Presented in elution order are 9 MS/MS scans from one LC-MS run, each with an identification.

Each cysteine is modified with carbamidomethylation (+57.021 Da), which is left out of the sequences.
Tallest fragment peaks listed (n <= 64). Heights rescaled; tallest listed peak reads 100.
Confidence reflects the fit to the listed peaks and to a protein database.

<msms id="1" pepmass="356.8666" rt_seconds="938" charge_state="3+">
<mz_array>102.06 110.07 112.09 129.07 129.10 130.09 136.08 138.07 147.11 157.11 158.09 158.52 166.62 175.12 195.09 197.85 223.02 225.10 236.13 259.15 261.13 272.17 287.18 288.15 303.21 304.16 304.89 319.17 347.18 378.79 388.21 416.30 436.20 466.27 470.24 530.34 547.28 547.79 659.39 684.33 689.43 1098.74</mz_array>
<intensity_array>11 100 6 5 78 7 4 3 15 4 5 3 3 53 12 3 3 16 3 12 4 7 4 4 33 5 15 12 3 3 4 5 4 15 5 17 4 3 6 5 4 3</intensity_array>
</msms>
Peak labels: 110.07 is imm(H) | 175.12 is y1 | 303.21 is y2 | 530.34 is y4 | 466.27 is y8++ | 195.09 is b2 | 102.06 is imm(E) | 659.39 is y5 | 112.09 is imm(R-NH3) | 158.09 is y1-NH3 | 416.30 is y3 | 261.13 is b5-H2O++ | 157.11 is y1-H2O
Suggested sequence: HGSKENLKR (near certain)
Modified residues: none | Explained intensity: 53% | Cleavages seen: 7 of 8 | Protein match: NK-tumor recognition protein (NKTR, P30414) | Residues: 979-987 | Residues whose order the peaks leave open: S3-K4

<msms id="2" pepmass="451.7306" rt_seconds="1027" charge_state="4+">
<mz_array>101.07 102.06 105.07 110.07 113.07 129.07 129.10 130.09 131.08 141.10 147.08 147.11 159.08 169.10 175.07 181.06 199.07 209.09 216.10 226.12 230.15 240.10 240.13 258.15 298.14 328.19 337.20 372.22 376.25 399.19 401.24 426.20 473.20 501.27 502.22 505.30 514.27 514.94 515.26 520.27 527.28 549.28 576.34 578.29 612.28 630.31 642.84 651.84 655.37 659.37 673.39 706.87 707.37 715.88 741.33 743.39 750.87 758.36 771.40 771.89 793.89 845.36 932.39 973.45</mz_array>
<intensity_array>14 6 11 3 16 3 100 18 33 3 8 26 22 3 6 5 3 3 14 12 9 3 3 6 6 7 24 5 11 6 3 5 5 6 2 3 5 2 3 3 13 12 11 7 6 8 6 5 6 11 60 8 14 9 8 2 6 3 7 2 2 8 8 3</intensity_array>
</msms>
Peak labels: 129.10 is y1-H2O | 673.39 is y6 | 131.08 is a2 | 147.11 is y1 | 337.20 is y6++ | 159.08 is b2 | 130.09 is y1-NH3 | 707.37 is y12-NH3++ | 216.10 is internal SQ | 101.07 is imm(Q) | 527.28 is internal PAETK | 549.28 is y14+++ | 376.25 is y3 | 576.34 is y5 | 715.88 is y12++ | 230.15 is internal TK | 147.08 is internal SS-CO | 706.87 is y12-H2O++ | 771.40 is y13-NH3++ | 328.19 is y6-H2O++ | 578.29 is y15+++ | 298.14 is internal PAE | 102.06 is imm(E) | 175.07 is internal SS | 501.27 is internal KEDK | 642.84 is y11-H2O++ | 399.19 is internal PAET | 655.37 is y6-H2O | 258.15 is internal EK | 473.20 is internal SQQE | 651.84 is y11++ | 514.27 is y9-H2O++ | 520.27 is y13+++ | 169.10 is internal PA | 240.13 is internal EK-H2O | 401.24 is y7++ | 141.10 is internal PA-CO | 505.30 is y4 | 502.22 is internal EKED
Suggested sequence: ASSQQEKEDKPAETKK (near certain)
Modified residues: none | Explained intensity: 78% | Cleavages seen: 11 of 15 | Protein match: LIM domain and actin-binding protein 1 (LIMA1, Q9UHB6) | Residues: 512-527 | Residues whose order the peaks leave open: E6-D9, T14-K15

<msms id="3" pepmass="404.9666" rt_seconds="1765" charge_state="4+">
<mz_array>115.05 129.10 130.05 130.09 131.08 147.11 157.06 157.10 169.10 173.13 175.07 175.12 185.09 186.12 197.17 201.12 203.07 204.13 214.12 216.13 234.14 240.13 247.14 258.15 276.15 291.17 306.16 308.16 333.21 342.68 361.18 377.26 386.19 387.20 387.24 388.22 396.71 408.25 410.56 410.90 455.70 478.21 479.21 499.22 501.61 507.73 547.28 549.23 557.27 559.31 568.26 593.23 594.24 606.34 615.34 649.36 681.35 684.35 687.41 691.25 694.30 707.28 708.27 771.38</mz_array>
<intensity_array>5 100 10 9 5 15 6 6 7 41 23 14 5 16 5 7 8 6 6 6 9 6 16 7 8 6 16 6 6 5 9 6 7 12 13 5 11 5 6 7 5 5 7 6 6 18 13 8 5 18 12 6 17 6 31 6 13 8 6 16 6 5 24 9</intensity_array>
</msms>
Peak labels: 129.10 is y1-H2O | 615.34 is y11++ | 175.07 is a2 | 559.31 is y5 | 147.11 is y1 | 130.09 is y1-NH3 | 234.14 is y2 | 203.07 is b2 | 410.90 is y11+++ isotope | 216.13 is y2-H2O | 687.41 is y6 | 410.56 is y11+++ | 333.21 is y3 | 606.34 is y11-H2O++ | 408.25 is y7++
Suggested sequence: DSGKPSTEKKPEVSK (near certain)
Modified residues: none | Explained intensity: 36% | Cleavages seen: 8 of 14 | Protein match: Nipped-B-like protein (NIPBL, Q6KC79) | Residues: 767-781 | Residues whose order the peaks leave open: D1-S2, G3-K4, P5-E8, P11-E12

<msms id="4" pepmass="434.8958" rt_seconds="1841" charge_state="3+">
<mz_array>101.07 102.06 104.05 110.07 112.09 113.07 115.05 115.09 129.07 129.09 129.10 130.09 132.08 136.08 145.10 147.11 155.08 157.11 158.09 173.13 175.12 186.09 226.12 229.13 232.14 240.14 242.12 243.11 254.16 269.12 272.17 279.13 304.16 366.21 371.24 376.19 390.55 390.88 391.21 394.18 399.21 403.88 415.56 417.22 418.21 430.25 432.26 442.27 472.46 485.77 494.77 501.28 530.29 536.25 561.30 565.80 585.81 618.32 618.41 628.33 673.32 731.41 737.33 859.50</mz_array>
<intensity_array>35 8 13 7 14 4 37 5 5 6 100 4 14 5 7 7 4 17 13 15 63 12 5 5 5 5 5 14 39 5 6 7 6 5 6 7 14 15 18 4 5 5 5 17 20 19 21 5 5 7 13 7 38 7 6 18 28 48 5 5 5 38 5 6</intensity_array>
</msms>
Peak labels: 175.12 is y1 | 618.32 is y5 | 530.29 is y9++ | 731.41 is y6 | 115.05 is b2 | 101.07 is imm(Q) | 585.81 is y10-NH3++ | 432.26 is y3 | 430.25 is y7++ | 157.11 is y1-H2O | 112.09 is imm(R-NH3) | 243.11 is b3 | 158.09 is y1-NH3 | 494.77 is y8++ | 186.09 is internal GQ | 102.06 is imm(E) | 485.77 is y8-H2O++ | 859.50 is y7 | 304.16 is y2 | 561.30 is y4 | 442.27 is internal AEKL | 366.21 is y6++ | 415.56 is y11+++
Suggested sequence: GGQAEKLGEKER with an M+1 precursor (very likely)
Modified residues: none | Explained intensity: 51% | Cleavages seen: 11 of 11 | Protein match: Phenylalanine--tRNA ligase alpha subunit (FARSA, Q9Y285) | Residues: 145-156 | Residues whose order the peaks leave open: none

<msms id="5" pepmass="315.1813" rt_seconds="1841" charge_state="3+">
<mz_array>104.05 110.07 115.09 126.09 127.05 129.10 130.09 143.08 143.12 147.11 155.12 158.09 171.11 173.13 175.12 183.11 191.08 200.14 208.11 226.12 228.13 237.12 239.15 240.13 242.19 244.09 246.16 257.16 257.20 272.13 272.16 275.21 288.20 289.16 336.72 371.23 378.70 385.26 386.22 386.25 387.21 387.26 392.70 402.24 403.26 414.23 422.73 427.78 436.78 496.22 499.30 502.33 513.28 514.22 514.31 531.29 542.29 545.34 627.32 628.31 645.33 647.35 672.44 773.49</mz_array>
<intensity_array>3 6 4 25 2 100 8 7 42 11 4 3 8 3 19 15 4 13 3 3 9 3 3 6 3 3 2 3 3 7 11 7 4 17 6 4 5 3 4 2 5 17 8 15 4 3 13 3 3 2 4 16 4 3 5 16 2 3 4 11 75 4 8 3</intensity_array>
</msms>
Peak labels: 645.33 is y5 | 143.12 is a2 | 175.12 is y1 | 289.16 is y2 | 531.29 is y4 | 402.24 is y3 | 422.73 is y7++ | 200.14 is internal AK | 628.31 is y5-NH3 | 228.13 is internal LN | 171.11 is b2 | 272.13 is y2-NH3 | 378.70 is y6-NH3++ | 627.32 is y5-H2O | 513.28 is y4-H2O | 414.23 is y7-NH3++ | 158.09 is y1-NH3 | 244.09 is internal NE | 542.29 is b5
Suggested sequence: VAKNELNR (near certain)
Modified residues: none | Explained intensity: 44% | Cleavages seen: 7 of 7 | Protein match: Ribosome biogenesis regulatory protein homolog (RRS1, Q15050) | Residues: 182-189 | Residues whose order the peaks leave open: none

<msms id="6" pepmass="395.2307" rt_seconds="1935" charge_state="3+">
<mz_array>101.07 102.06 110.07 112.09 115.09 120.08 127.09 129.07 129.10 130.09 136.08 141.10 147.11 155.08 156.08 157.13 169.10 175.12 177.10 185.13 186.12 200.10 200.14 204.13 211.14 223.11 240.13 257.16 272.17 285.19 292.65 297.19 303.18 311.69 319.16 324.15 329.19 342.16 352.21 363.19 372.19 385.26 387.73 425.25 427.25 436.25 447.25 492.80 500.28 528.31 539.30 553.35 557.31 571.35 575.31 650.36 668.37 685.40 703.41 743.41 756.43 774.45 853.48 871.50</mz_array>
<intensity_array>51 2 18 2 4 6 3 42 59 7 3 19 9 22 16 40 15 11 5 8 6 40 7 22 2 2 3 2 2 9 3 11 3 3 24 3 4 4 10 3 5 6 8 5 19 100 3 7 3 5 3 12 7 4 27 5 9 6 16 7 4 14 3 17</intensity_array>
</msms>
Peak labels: 436.25 is y9++ | 129.10 is y1-H2O | 101.07 is a2 | 129.07 is b2 | 157.13 is internal AI-CO | 200.10 is b3 | 575.31 is y6 | 319.16 is y3 | 204.13 is y2 | 141.10 is internal PA-CO | 871.50 is y9 | 703.41 is y7 | 169.10 is internal PA | 774.45 is y8 | 553.35 is internal PAKGAK | 297.19 is internal PAK | 352.21 is y7++ | 147.11 is y1 | 387.73 is y8++ | 185.13 is internal AI | 200.14 is internal AK | 130.09 is y1-NH3 | 492.80 is y10++ | 186.12 is y2-H2O | 385.26 is internal KGAK | 528.31 is y11++ | 425.25 is internal PAKGA | 447.25 is y4 | 257.16 is internal AKG | 211.14 is internal IP
Suggested sequence: GAAIPAKGAKN(+0.98)GK (near certain)
Modified residues: deamidation on N11 | Explained intensity: 74% | Cleavages seen: 10 of 12 | Protein match: Nucleolin (NCL, P19338) | Residues: 126-138 | Residues whose order the peaks leave open: G1-A2, G8-A9

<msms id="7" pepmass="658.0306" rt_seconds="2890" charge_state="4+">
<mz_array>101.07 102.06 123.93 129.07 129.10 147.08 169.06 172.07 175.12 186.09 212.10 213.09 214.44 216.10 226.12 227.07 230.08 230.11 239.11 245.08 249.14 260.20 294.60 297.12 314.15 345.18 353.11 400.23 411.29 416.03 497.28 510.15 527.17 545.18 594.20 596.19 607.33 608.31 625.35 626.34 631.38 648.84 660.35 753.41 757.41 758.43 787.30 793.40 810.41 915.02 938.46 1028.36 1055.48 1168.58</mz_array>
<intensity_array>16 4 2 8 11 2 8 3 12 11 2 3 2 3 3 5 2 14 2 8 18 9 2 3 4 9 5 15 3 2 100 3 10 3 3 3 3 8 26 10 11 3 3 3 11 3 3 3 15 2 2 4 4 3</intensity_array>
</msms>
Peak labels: 497.28 is y4 | 625.35 is y5 | 249.14 is y4++ | 101.07 is imm(Q) | 810.41 is y7 | 400.23 is y3 | 230.11 is internal TQ | 175.12 is y1 | 186.09 is internal QG | 527.17 is b5-H2O | 245.08 is b2 | 608.31 is y5-NH3 | 227.07 is b2-H2O | 102.06 is a1 | 314.15 is internal QGQ | 1028.36 is b9-H2O | 753.41 is y6 | 172.07 is internal GN | 793.40 is y7-NH3 | 545.18 is b5 | 226.12 is internal QP | 1168.58 is y10 | 938.46 is y8 | 212.10 is internal TQ-H2O
Suggested sequence: EDGNEEDKENQGDETQGQQPPQR with an M+1 precursor (very likely)
Modified residues: none | Explained intensity: 68% | Cleavages seen: 10 of 22 | Protein match: Y-box-binding protein 1 (YBX1, P67809) | Residues: 257-279 | Residues whose order the peaks leave open: E1-D2, G3-E5, E6-D13, E14-T15, P21-Q22

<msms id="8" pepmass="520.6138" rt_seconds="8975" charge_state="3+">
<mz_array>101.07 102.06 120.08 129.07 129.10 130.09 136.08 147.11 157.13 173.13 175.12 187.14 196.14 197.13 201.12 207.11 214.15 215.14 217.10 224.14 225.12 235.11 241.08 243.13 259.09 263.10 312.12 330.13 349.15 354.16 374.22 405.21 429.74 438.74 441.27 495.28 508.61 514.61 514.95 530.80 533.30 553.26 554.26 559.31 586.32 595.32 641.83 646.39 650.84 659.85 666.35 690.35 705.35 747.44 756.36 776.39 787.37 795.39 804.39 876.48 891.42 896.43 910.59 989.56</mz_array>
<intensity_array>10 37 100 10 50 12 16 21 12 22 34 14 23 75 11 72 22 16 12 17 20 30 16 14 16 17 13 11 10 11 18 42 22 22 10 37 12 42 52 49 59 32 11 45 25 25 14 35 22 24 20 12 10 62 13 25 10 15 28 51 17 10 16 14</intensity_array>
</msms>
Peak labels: 197.13 is internal TL-H2O | 747.44 is y6 | 533.30 is y4 | 514.95 is precursor-H2O+++ isotope | 876.48 is y7 | 530.80 is y9++ | 514.61 is precursor-H2O+++ | 405.21 is y3 | 102.06 is imm(E) | 495.28 is y8++ | 646.39 is y5 | 175.12 is y1 | 553.26 is b5-H2O | 595.32 is y10++ | 586.32 is y10-H2O++ | 659.85 is y11++ | 438.74 is y7++ | 650.84 is y11-H2O++ | 429.74 is y7-H2O++ | 214.15 is a2 | 666.35 is b6-H2O | 225.12 is b2-NH3 | 374.22 is y6++ | 224.14 is b2-H2O | 259.09 is internal EE | 241.08 is internal EE-H2O | 215.14 is internal TL | 795.39 is b7-H2O | 187.14 is internal TL-CO | 989.56 is y8 | 243.13 is internal LE | 312.12 is internal EEA-H2O | 330.13 is internal EEA | 354.16 is b3-NH3 | 101.07 is a1 | 896.43 is b8-H2O
Suggested sequence: QLEEALETLKTER (near certain)
Modified residues: none | Explained intensity: 61% | Cleavages seen: 10 of 12 | Protein match: Protein bicaudal D homolog 2 (BICD2, Q8TD16) | Residues: 239-251 | Residues whose order the peaks leave open: Q1-L2, T11-E12

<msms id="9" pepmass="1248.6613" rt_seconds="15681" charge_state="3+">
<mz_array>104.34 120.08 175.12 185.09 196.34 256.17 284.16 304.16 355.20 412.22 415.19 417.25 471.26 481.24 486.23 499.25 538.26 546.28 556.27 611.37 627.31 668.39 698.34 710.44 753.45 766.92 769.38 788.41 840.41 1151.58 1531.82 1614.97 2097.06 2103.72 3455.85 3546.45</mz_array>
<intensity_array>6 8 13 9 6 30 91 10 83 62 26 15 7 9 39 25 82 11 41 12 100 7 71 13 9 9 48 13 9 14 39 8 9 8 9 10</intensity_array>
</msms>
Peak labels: 627.31 is b8 | 284.16 is b3 | 355.20 is b4 | 538.26 is b7-H2O | 698.34 is b9 | 412.22 is b5 | 769.38 is b10 | 556.27 is b7 | 1531.82 is y13 | 256.17 is a3 | 499.25 is b6 | 417.25 is y3 | 1151.58 is y9 | 788.41 is y6 | 175.12 is y1 | 611.37 is internal PSSLLL | 546.28 is y4 | 304.16 is y2 | 185.09 is b2 | 840.41 is b11 | 481.24 is b6-H2O | 120.08 is imm(F)
Suggested sequence: (+42.01)-AAVAGSGAAAAPSSLLLVVGSEFGSPGLLTYVLEELER (very likely)
Modified residues: acetylation on the N-terminus | Explained intensity: 83% | Cleavages seen: 17 of 37 | Protein match: Microtubule-associated protein 1S (MAP1S, Q66K74) | Residues: 2-39 | Residues whose order the peaks leave open: A1-A2, P12-S25, P26-L29, T30-V32, L33-E34

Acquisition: Organism: Homo sapiens. Sample details: material: cell line; strain: PEO1. Protein digestion was performed with trypsin. The spectra were recorded with HCD fragmentation.